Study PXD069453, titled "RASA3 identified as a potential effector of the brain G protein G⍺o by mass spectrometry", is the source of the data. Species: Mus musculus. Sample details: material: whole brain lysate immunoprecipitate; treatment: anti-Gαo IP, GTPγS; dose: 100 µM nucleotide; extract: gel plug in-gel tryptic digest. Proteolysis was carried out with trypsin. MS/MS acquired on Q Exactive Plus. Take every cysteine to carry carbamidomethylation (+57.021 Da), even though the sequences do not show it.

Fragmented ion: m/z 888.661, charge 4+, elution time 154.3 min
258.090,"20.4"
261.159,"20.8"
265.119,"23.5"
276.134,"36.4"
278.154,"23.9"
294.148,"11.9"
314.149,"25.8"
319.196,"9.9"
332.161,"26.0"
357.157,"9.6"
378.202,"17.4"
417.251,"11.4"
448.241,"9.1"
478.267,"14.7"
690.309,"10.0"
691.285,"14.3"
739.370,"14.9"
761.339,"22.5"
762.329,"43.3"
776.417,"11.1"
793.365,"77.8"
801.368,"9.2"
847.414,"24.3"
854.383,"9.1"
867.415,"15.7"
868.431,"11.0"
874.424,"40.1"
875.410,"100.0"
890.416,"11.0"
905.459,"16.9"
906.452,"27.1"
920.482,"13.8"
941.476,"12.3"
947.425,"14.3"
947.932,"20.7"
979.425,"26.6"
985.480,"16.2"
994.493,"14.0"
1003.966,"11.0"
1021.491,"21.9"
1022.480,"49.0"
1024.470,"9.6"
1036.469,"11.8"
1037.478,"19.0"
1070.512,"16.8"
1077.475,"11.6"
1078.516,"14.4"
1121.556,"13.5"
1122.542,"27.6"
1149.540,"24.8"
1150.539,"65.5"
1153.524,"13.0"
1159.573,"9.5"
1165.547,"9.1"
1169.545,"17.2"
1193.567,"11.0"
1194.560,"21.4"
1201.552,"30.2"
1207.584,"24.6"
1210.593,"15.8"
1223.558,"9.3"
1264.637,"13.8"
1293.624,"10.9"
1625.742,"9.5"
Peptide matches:
  FRCPEALFQ[+0.9840]PSFLGM[+15.9949]ESCGIHETTFNSIMK [0.30]
  FRCPEALFQPSFLGM[+15.9949]ESCGIHETTFNSIMK at M+1 [0.10]
Neutral mass: 3550.615 Da
Labelled peaks (best match): 278.154 [y2] | 314.149 [internal-PSF-H2O] | 332.161 [internal-PSF] | 478.267 [y4] | 690.309 [b5] | 739.370 [y6] | 761.339 [b6] | 801.368 [y21+++] | 874.424 [b7] | 941.476 [y8] | 947.425 [y17-CH4SO++] | 947.932 [y17-CH4SO++ iso1] | 979.425 [y17++] | 1021.491 [b8] | 1070.512 [y9] | 1122.542 [a9] | 1150.539 [b9] | 1169.545 [y21-CH4SO++] | 1201.552 [y21++] | 1207.584 [y10]